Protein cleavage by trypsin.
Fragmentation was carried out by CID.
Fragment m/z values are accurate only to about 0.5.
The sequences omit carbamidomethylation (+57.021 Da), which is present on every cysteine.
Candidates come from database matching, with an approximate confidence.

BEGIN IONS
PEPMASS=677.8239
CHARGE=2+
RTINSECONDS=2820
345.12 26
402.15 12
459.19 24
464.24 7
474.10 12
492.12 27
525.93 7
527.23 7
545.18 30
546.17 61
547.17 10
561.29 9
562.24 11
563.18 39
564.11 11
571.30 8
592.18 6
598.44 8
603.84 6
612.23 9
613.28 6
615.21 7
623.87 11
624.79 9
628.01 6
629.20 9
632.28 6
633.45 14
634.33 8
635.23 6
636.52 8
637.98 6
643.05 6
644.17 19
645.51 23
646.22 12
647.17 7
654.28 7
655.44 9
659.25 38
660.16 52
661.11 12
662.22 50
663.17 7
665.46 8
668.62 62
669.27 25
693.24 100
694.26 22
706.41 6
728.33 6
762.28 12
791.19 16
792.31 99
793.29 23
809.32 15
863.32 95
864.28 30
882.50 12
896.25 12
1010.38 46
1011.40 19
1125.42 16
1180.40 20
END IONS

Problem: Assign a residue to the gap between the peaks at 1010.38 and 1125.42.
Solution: Spacing 115.04 -> aspartate (D), residue mass 115.03.

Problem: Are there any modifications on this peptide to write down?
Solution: Yes, this peptide has oxidation on M8.

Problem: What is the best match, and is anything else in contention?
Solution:
1. TGADFAVM[Oxidation]SGGGIR (confidence 0.99)

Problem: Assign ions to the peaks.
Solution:
  693.24 y7
  792.31 y8
  863.32 y9
  668.62 precursor-H2O²⁺
  546.17 y6
  662.22 b7
  1010.38 y10
  563.18 b6
  545.18 b6-H2O
  864.28 y9 iso1
  492.12 b5
  345.12 y3 or b4
  459.19 y5
  793.29 y8 iso1
  694.26 y7 iso1
  1180.40 b13
  1011.40 y10 iso1
  644.17 b7-H2O
  1125.42 y11
  791.19 b8-H2O
  809.32 b8
  896.25 b9
  402.15 y4
  474.10 b5-H2O
  564.11 b6 iso1
  547.17 y6 iso1
  464.24 a5
  663.17 b7 iso1

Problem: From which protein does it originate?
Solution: Protein UshA (ushA, P07024), residues 397 to 410.

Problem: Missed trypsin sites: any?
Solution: Missed sites: 0.